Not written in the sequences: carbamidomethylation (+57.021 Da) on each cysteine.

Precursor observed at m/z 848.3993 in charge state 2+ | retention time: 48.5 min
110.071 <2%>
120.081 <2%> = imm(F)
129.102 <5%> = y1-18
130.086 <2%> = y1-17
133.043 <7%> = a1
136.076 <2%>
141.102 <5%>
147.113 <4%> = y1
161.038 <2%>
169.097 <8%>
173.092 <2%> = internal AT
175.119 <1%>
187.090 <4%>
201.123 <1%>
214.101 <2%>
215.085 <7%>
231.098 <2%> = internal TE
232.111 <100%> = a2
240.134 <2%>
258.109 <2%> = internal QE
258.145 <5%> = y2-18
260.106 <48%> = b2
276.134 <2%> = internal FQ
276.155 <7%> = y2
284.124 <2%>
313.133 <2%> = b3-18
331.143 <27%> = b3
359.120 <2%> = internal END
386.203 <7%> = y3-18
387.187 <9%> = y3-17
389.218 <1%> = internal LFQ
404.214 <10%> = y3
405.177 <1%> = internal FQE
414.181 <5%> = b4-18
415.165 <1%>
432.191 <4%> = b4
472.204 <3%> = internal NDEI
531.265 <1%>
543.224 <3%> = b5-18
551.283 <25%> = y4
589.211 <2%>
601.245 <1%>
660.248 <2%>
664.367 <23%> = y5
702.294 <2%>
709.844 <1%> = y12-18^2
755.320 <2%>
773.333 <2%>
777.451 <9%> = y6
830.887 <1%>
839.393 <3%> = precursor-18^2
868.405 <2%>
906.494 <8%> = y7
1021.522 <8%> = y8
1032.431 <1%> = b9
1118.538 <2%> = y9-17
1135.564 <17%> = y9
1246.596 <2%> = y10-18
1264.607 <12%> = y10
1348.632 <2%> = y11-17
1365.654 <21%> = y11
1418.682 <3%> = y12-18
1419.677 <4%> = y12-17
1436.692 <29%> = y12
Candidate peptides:
1) CVATENDEILFQEK (confidence 99%)
Modified residues: only the fixed ones
Chemical formula: C72H114N18O27S
Precursor error: +1.1 ppm
Cleavages seen: 12 of 13
Source protein: Signal peptidase I (lepB, A0AA86AMT3)
Taxon: Sulfurospirillum multivorans
Residues the ladder does not order: C1-V2

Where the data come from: The study's record names Sulfurospirillum multivorans and Sulfurospirillum cavolei NBRC 109482. Sample details: material: cells; extract: crude extract, short SDS gel cleanup. Protease used: trypsin. Instrument = Orbitrap Fusion; fragmentation = HCD.